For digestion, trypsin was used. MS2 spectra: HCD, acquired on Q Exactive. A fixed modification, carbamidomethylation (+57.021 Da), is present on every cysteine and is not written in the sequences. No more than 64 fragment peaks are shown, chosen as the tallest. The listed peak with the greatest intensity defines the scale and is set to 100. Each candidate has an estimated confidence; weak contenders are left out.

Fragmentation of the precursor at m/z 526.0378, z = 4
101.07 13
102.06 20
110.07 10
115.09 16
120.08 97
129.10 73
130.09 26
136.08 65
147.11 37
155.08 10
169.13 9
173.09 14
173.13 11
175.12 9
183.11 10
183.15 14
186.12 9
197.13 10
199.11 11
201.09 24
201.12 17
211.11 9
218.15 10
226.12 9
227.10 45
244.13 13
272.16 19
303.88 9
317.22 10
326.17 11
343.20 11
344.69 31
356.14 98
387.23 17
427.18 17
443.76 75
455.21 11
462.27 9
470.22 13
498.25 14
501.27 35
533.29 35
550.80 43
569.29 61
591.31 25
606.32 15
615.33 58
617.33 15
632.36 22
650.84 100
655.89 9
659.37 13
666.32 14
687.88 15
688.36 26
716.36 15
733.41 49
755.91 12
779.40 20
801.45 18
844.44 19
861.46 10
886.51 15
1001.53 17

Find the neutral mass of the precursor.
Applying (m/z − 1.00728) × 4 yields 2100.122 Da.

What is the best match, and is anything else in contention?
YGKLEPLAEVDLRPQSSAK
Reliability: 0.99

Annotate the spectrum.
ion	m/z
y1	147.11
y2	218.15
y6	617.33
y8	886.51
y8 2+	443.76
y11 2+	615.33
y12 2+	650.84
y14 2+	755.91
b4	462.27
b5	591.31
b6	688.36
b6 2+	344.69
b7	801.45
b9	1001.53
b9 2+	501.27
b10 2+	550.80
y1-H2O	129.10
y1-NH3	130.09
y2-NH3	201.12
y11-H2O 2+	606.32
int AE-CO	173.09
int GK	186.12
int EP-CO	199.11
int AE	201.09
int PQ	226.12
int EP	227.10
immonium Q	101.07
immonium E	102.06
immonium Y	136.08

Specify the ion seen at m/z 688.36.
m/z 688.36 is labelled b6, which refers to the first 6 residues (YGKLEP), charge 1+.

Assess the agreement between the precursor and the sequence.
Calculation gives m/z 526.0377, hence an error of +0.3 ppm.